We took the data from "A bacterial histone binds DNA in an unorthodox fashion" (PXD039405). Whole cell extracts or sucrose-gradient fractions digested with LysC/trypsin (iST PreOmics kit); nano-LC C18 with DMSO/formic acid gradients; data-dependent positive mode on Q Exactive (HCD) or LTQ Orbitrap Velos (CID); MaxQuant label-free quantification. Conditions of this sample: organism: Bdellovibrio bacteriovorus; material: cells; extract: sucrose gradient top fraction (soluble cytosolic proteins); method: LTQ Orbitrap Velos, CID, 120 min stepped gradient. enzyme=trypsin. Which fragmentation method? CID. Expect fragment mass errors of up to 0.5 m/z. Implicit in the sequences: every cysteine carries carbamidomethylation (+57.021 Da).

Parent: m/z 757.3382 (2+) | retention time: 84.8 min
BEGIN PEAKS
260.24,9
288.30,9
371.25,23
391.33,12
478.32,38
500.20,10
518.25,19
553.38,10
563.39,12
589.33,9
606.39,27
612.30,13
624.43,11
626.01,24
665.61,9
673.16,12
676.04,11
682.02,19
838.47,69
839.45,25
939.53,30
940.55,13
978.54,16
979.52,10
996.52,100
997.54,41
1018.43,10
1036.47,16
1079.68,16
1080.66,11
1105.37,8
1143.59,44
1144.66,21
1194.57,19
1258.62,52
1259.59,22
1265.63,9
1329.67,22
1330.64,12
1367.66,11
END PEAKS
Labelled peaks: 996.52 y9, 838.47 y7, 1258.62 y11, 1143.59 y10, 997.54 y9 isotope, 478.32 y4, 939.53 y8, 606.39 y5, 839.45 y7 isotope, 371.25 b4, 1259.59 y11 isotope, 1329.67 y12, 1144.66 y10 isotope, 518.25 b5, 1036.47 b10, 978.54 y9-H2O, 940.55 y8 isotope, 1330.64 y12 isotope, 563.39 y10-H2O^2, 391.33 y3, 1367.66 b13, 500.20 b5-H2O, 1018.43 b10-H2O, 665.61 y12^2, 589.33 y5-NH3, 260.24 y2
What it could be:
* SPADM(ox)GTTMQSMLK, probability 99%
Mods: oxidation on M5 | Formula: C60H104N16O23S3 | Explained intensity: 79% | Bonds covered: 11 of 13 | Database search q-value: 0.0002 | Source protein: Succinate--CoA ligase [ADP-forming] subunit alpha (sucD, A0A1Z3N3Y4) | Location: 276-289 | Species: Bdellovibrio bacteriovorus | Observed mass: 1512.662 Da